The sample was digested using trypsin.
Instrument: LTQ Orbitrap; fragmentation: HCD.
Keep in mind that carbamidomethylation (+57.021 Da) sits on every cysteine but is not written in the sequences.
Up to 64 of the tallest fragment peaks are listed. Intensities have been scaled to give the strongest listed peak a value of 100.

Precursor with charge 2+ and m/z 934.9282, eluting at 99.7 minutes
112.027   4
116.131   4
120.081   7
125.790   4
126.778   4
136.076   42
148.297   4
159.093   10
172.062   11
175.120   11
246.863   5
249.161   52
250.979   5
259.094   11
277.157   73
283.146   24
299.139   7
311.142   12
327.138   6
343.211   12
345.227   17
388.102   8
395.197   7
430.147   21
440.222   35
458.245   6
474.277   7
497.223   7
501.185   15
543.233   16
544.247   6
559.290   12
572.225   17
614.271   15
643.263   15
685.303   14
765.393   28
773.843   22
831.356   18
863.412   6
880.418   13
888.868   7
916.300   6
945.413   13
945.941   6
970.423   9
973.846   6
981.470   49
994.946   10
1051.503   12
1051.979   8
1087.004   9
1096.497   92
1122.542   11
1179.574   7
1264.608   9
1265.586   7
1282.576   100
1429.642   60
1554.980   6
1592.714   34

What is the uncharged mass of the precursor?
Result 1867.842 Da; calc: (m/z − 1.00728) × 2.

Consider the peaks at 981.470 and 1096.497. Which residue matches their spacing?
For a gap of 115.027, the match is aspartate (D), with residue mass 115.027.

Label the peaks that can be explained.
175.120	y1
345.227	y3
765.393	y6
880.418	y7
981.470	y8
1096.497	y9
1282.576	y10
1429.642	y11
1592.714	y12
277.157	b2
440.222	b3
249.161	a2
283.146	int YF-CO
299.139	int YY-CO
311.142	int YF
327.138	int YY
497.223	int YFW
120.081	imm. F
136.076	imm. Y
159.093	imm. W

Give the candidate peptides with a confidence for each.
LYYFWDTDYQEGLR
Conf.: firm